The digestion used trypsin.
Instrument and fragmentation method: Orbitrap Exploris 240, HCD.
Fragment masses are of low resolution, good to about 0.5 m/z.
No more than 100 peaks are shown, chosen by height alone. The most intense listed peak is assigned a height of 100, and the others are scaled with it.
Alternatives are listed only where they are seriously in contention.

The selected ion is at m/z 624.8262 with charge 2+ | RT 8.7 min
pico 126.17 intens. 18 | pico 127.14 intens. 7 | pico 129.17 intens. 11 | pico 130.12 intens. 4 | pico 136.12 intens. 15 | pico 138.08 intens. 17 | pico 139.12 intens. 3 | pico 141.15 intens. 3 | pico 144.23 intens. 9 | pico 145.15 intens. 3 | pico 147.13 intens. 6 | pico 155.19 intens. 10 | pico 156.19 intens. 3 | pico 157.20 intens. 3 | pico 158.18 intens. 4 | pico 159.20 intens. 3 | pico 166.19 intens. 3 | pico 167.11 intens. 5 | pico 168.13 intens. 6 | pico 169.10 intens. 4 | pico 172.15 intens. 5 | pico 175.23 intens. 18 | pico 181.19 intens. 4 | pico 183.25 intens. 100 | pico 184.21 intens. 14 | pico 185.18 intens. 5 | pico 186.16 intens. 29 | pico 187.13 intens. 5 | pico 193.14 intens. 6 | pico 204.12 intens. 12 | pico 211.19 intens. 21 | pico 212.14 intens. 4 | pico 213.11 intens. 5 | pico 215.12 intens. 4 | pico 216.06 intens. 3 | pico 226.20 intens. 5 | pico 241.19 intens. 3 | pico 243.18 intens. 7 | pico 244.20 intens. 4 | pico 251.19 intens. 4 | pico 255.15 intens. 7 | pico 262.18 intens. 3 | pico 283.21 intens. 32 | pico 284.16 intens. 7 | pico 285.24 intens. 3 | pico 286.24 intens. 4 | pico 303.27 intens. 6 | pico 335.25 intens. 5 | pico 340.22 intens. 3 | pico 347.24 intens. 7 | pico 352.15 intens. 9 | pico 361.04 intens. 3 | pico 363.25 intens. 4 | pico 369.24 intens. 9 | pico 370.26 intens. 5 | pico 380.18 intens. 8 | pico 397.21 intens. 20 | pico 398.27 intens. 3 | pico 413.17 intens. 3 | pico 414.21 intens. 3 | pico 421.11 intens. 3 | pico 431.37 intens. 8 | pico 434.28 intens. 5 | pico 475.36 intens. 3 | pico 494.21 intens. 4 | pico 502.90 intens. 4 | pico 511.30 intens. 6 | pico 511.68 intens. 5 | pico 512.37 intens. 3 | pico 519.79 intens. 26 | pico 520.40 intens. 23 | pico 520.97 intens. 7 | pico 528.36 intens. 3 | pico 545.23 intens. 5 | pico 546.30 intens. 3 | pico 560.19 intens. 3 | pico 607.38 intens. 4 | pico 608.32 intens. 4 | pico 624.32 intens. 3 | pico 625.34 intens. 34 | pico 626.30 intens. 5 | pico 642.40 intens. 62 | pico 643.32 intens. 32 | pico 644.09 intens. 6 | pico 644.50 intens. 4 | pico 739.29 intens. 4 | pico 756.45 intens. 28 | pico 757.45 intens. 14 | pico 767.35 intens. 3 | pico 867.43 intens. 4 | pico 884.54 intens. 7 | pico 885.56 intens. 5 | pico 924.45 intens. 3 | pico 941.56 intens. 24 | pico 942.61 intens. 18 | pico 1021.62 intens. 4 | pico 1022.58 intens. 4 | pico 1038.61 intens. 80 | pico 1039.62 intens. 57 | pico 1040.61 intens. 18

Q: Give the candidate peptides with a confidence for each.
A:
1. PIPGQNPNQQR - firm

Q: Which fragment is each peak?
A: 175.23 y1, 303.27 y2, 431.37 y3, 642.40 y5, 756.45 y6, 884.54 y7, 941.56 y8, 1038.61 y9, 519.79 y9²⁺, 211.19 b2, 607.38 b6, 157.20 y1-H2O, 158.18 y1-NH3, 286.24 y2-NH3, 528.36 y4-NH3, 867.43 y7-NH3, 924.45 y8-NH3, 193.14 b2-H2O, 347.24 b4-H2O, 475.36 b5-H2O, 183.25 a2, 643.32 y5 isotope, 757.45 y6 isotope, 885.56 y7 isotope, 942.61 y8 isotope, 1039.62 y9 isotope

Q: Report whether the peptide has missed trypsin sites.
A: No.

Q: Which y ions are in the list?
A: y1, y2, y3, y5, y6, y7, y8 and y9.

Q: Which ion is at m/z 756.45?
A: The peak at m/z 756.45 is y6: the last 6 residues (NPNQQR), charge 1+.

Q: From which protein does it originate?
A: Protein transport protein SEC23 (408983, A0A7M7R4Z8), residues 209 to 219.